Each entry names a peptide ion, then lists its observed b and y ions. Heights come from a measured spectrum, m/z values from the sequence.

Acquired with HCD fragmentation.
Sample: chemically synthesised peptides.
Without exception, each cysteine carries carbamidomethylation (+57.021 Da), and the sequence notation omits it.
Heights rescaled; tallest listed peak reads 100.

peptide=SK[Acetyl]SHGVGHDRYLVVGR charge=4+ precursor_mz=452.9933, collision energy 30
175.119(6.0)(y1) 232.140(9.0)(y2) 241.622(4.0)(b4 2+) 258.145(14.0)(b2)
270.132(4.0)(b5 2+) 331.209(22.0)(y3) 345.177(3.0)(b3) 372.209(12.0)(y9 3+)
391.216(8.0)(y10 3+) 422.871(3.0)(b11 3+) 430.277(12.0)(y4) 431.767(14.0)(y7 2+)
443.246(6.0)(y12 3+) 460.565(4.0)(b12 3+) 482.236(1.0)(b4) 488.932(42.0)(y13 3+)
489.280(45.0)(y8 2+) 493.588(1.0)(b13 3+) 517.943(87.0)(y14 3+) 539.257(6.0)(b5)
543.361(3.0)(y5) 552.271(3.0)(b10 2+) 557.809(13.0)(y9 2+) 574.645(33.0)(y15 3+)
586.320(56.0)(y10 2+) 633.802(6.0)(b11 2+) 635.854(14.0)(y11 2+) 664.365(100.0)(y12 2+)
690.344(10.0)(b12 2+) 695.347(3.0)(b7) 706.425(4.0)(y6) 732.895(5.0)(y13 2+)
739.879(3.0)(b13 2+) 776.411(4.0)(y14 2+)

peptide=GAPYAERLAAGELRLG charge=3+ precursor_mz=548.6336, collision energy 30
129.066(6.3)(b2) 189.123(1.3)(y2) 226.119(5.1)(b3) 373.185(2.5)(b7 2+)
389.182(1.3)(b4) 429.727(3.8)(b8 2+) 458.309(11.4)(y4) 465.246(2.5)(b9 2+)
528.320(6.3)(y10 2+) 587.351(3.8)(y5) 592.841(22.8)(y11 2+) 628.359(98.7)(y12 2+)
644.373(15.2)(y6) 709.891(100.0)(y13 2+) 715.410(19.0)(y7) 745.363(1.3)(b7)
758.418(27.8)(y14 2+) 786.447(5.1)(y8) 858.447(2.5)(b8) 899.531(2.5)(y9)
929.484(1.3)(b9)

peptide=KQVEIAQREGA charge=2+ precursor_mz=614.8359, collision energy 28
257.161(19.7)(b2) 356.229(30.3)(b3) 432.220(17.1)(y4) 477.280(7.9)(b8 2+)
541.801(34.2)(b9 2+) 560.279(22.4)(y5) 631.316(44.7)(y6) 744.400(21.1)(y7)
873.442(65.8)(y8) 972.511(100.0)(y9) 1100.569(57.9)(y10)

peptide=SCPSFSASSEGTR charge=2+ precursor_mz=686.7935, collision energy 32
175.119(4.0)(y1) 248.070(30.0)(b2) 333.188(7.0)(y3) 345.123(1.0)(b3)
462.231(3.0)(y4) 471.220(1.0)(y9 2+) 549.263(6.0)(y5) 563.262(39.0)(y11 2+)
636.295(18.0)(y6) 707.332(17.0)(y7) 794.364(41.0)(y8) 941.432(30.0)(y9)
1028.464(27.0)(y10) 1125.517(100.0)(y11)

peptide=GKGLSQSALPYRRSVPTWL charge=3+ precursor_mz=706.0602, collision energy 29
132.102(3.3)(y1) 186.124(23.1)(b2) 243.145(4.4)(b3) 318.181(2.2)(y2)
356.229(3.3)(b4) 516.282(4.4)(y4) 637.854(2.2)(y10 2+) 658.352(1.1)(b7)
694.396(8.8)(y11 2+) 729.389(1.1)(b8) 729.914(3.3)(y12 2+) 773.430(8.8)(y13 2+)
837.460(11.0)(y14 2+) 880.976(43.9)(y15 2+) 900.000(1.1)(b17 2+) 937.518(15.4)(y16 2+)
966.029(100.0)(y17 2+) 993.039(2.2)(b18 2+)

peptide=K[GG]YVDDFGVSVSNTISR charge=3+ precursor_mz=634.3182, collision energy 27
136.074(4.0)(imm Y) 175.119(3.0)(y1) 262.151(7.0)(y2) 375.235(7.0)(y3)
388.717(3.0)(y7 2+) 406.208(3.0)(b2) 432.233(3.0)(y8 2+) 441.703(2.0)(b6 2+)
470.214(8.0)(b7 2+) 476.283(8.0)(y4) 505.277(4.0)(b3) 519.748(3.0)(b8 2+)
563.264(8.0)(b9 2+) 590.326(25.0)(y5) 620.304(2.0)(b4) 656.314(2.0)(b11 2+)
677.358(100.0)(y6) 735.331(13.0)(b5) 748.373(1.0)(y14 2+) 776.426(26.0)(y7)
863.458(79.0)(y8) 882.399(10.0)(b6) 939.421(69.0)(b7) 962.527(4.0)(y9)
1019.548(4.0)(y10) 1038.489(20.0)(b8) 1125.521(11.0)(b9)

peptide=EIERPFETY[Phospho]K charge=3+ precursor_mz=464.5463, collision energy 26
147.113(23.0)(y1) 243.134(4.0)(b2) 390.142(14.0)(y2) 432.681(22.0)(y6 2+)
491.190(50.0)(y3) 510.731(97.0)(y7 2+) 575.252(100.0)(y8 2+) 620.233(24.0)(y4)
631.794(12.0)(y9 2+) 767.301(19.0)(y5) 864.354(20.0)(y6)

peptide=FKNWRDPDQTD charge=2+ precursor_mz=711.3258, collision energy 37
134.045(25.0)(y1) 235.092(35.0)(y2) 276.171(42.0)(b2) 363.151(6.0)(y3)
390.214(21.0)(b3) 424.214(8.0)(b6 2+) 530.254(14.0)(b8 2+) 575.231(12.0)(y5)
594.283(8.0)(b9 2+) 637.792(10.0)(y10 2+) 732.394(13.0)(b5) 846.359(19.0)(y7)
847.421(60.0)(b6) 1032.438(41.0)(y8) 1059.501(53.0)(b8) 1146.481(100.0)(y9)
1187.559(16.0)(b9)

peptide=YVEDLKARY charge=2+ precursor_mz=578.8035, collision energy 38
182.081(5.0)(y1) 263.139(20.0)(b2) 269.161(2.0)(y4 2+) 325.703(6.0)(y5 2+)
338.182(5.0)(y2) 383.216(3.0)(y6 2+) 409.219(21.0)(y3) 410.216(2.0)(b7 2+)
447.738(7.0)(y7 2+) 497.272(7.0)(y8 2+) 507.209(3.0)(b4) 537.314(26.0)(y4)
650.398(51.0)(y5) 765.425(39.0)(y6) 894.468(100.0)(y7) 993.536(18.0)(y8)

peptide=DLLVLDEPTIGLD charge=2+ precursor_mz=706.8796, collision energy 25
134.045(8.0)(y1) 229.118(51.0)(b2) 247.129(23.0)(y2) 304.150(28.0)(y3)
342.202(100.0)(b3) 417.234(16.0)(y4) 441.271(72.0)(b4) 554.355(24.0)(b5)
615.335(62.0)(y6) 669.382(18.0)(b6) 744.377(15.0)(y7) 798.424(32.0)(b7)
859.404(6.0)(y8) 972.488(18.0)(y9) 996.525(12.0)(b9) 1071.557(8.0)(y10)
1109.609(9.0)(b10) 1166.630(48.0)(b11)

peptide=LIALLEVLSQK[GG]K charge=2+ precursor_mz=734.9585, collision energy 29
147.113(30.0)(y1) 227.175(56.0)(b2) 298.213(96.0)(b3) 389.251(15.0)(y2)
411.297(72.0)(b4) 517.309(15.0)(y3) 604.341(85.0)(y4) 621.874(19.0)(y10 2+)
653.423(17.0)(b6) 717.425(70.0)(y5) 752.492(38.0)(b7) 816.494(54.0)(y6)
945.536(100.0)(y7) 1058.620(98.0)(y8) 1171.704(33.0)(y9) 1242.742(54.0)(y10)

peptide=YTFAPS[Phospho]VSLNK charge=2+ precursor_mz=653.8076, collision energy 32
147.113(17.0)(y1) 261.156(35.0)(y2) 265.118(77.0)(b2) 374.240(15.0)(y3)
412.699(100.0)(y7 2+) 448.218(10.0)(y8 2+) 461.272(56.0)(y4) 483.224(13.0)(b4)
560.340(27.0)(y5) 824.391(52.0)(y7) 895.428(37.0)(y8) 1042.497(35.0)(y9)
1143.545(11.0)(y10)

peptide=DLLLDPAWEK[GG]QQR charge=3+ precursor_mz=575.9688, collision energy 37
175.119(28.0)(y1) 229.118(84.0)(b2) 303.178(12.0)(y2) 342.202(31.0)(b3)
431.236(24.0)(y3) 494.752(17.0)(y6 2+) 530.270(7.0)(y7 2+) 578.797(87.0)(y8 2+)
636.310(7.0)(y9 2+) 673.374(56.0)(y4) 738.403(7.0)(b7) 802.417(86.0)(y5)
988.496(100.0)(y6) 1059.533(44.0)(y7) 1156.586(45.0)(y8) 1271.613(10.0)(y9)